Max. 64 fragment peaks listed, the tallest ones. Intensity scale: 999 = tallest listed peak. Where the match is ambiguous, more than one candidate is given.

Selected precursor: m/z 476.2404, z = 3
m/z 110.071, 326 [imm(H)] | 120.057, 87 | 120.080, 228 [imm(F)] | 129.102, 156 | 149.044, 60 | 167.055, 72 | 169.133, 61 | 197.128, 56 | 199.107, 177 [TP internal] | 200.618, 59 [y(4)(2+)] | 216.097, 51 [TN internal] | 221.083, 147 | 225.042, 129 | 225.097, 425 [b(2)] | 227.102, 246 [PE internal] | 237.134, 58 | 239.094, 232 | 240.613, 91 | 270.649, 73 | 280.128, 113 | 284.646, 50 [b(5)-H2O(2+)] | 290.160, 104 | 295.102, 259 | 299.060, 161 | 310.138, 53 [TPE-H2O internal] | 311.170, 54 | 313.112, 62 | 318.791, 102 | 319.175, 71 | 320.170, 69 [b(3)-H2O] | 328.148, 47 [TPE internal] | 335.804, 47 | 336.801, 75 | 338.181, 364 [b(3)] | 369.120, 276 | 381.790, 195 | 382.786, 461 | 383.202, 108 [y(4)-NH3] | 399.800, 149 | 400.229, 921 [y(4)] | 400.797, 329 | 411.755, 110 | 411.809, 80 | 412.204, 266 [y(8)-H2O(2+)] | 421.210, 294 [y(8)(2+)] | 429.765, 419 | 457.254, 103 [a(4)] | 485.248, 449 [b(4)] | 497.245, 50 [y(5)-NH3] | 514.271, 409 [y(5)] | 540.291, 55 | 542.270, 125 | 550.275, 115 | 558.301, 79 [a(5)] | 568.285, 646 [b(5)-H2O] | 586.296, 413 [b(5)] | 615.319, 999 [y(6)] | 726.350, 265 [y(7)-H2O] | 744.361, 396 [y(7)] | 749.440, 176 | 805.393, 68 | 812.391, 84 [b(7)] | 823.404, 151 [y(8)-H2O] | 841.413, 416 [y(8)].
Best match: HSIFTPETNPRAG [99%]
Calculated monoisotopic mass: 1425.7001 Da; Precursor mass error: -0.5 ppm; Share of listed intensity explained: 63%; Backbone bonds with an ion: 8 of 12; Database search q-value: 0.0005; From protein: Plasminogen (PLG, P00747); Order not shown by the fragments: H1-S2, P10-G13

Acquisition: This sample is of Homo sapiens origin. Experimental condition: material: tumor tissue; clinical group: clear cell renal cell carcinoma; extract: HLA class II peptides (Tü39 and L243 immunoprecipitation). These are peptides measured without any protease digest. Data were collected with HCD fragmentation on LTQ Orbitrap.